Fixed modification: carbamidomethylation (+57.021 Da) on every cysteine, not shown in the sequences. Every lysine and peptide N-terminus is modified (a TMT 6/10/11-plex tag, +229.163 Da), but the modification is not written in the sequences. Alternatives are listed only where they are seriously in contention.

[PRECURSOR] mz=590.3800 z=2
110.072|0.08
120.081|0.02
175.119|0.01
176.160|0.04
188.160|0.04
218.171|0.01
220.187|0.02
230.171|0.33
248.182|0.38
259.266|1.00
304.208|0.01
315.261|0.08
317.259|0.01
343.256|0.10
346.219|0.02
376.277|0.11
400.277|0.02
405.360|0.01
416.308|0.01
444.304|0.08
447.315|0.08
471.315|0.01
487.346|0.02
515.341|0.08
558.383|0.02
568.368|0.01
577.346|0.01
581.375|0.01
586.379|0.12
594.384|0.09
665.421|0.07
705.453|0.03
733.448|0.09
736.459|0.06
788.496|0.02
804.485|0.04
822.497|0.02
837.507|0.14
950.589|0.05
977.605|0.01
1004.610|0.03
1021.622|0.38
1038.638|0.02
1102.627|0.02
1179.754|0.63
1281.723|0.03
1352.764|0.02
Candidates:
1. LTAAFAK | near certain, 99%
Mods: only the fixed ones; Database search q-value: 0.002; Protein: tRNA threonylcarbamoyladenosine biosynthesis protein TsaE (tsaE, O05515); Protein positions: 20-26; Protein's organism: Bacillus subtilis; Residues the ladder does not order: none
Assignments: Imm-F = 120.081; cleaved tag = 230.171; a1 = 315.261; b1 = 343.256; y1 = 376.277; a2 = 416.308; b2 = 444.304; y2 = 447.315; a3 = 487.346; b3 = 515.341; a4 = 558.383; b4-H2O = 568.368; prec-H2O²⁺ = 581.375; b4 = 586.379; y3 = 594.384; y4 = 665.421; a5 = 705.453; b5 = 733.448; y5 = 736.459; b6 = 804.485; y6 = 837.507; prec = 1179.754

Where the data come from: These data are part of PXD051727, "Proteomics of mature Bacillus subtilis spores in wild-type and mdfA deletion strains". The sample is from Bacillus subtilis PY79. Recorded for this sample: strain: PY79; material: mature spores; extract: high pH reversed-phase peptide fraction; fraction: 8. The protease used was trypsin. Spectra were acquired on Orbitrap Fusion.